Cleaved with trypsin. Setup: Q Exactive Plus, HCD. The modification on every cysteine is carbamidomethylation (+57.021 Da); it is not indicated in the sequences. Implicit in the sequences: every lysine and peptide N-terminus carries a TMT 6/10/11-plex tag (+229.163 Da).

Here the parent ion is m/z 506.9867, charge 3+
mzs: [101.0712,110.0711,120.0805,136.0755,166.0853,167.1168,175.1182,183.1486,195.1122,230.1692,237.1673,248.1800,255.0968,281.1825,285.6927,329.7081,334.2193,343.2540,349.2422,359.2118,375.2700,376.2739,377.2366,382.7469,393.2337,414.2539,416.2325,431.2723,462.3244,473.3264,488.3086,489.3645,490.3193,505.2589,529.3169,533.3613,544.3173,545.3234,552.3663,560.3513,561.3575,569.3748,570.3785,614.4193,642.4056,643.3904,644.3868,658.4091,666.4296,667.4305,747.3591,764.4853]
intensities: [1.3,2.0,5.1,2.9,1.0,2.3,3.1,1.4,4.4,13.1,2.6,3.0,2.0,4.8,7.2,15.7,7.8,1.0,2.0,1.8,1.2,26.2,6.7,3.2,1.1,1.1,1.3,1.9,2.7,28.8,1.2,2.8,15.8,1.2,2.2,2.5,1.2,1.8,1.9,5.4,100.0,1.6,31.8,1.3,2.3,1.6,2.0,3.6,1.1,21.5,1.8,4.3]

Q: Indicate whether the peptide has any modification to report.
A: Modifications to report: none.

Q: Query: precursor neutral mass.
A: Computed: 1517.938 Da. Method: (m/z − 1.00728) × 3.

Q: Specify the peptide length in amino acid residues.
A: Residue count: 10.

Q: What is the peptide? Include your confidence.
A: FLAPPPPPPK
Confidence in the match: 99%
Other candidates: n/a

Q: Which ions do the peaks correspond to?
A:
m/z 120.0805: immonium F
m/z 167.1168: internal PP-CO
m/z 195.1122: internal PP
m/z 230.1692: tag ion
m/z 237.1673: y2(2+)
m/z 285.6927: y3(2+)
m/z 334.2193: y4(2+)
m/z 349.2422: a1
m/z 376.2739: y1
m/z 377.2366: b1
m/z 382.7469: y5(2+)
m/z 431.2723: y6(2+)
m/z 462.3244: a2
m/z 473.3264: y2
m/z 490.3193: b2
m/z 533.3613: a3
m/z 552.3663: y3-H2O
m/z 561.3575: b3
m/z 570.3785: y3
m/z 658.4091: b4
m/z 667.4305: y4
m/z 764.4853: y5

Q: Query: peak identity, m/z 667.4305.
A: For m/z 667.4305, the assignment is y4: the last 4 residues (PPPK), charge 1+.

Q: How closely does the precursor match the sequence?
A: The calculated value is m/z 506.9865, and the resulting error is +0.5 ppm.

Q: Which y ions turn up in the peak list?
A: y1, y2, y3, y4, y5 and y6.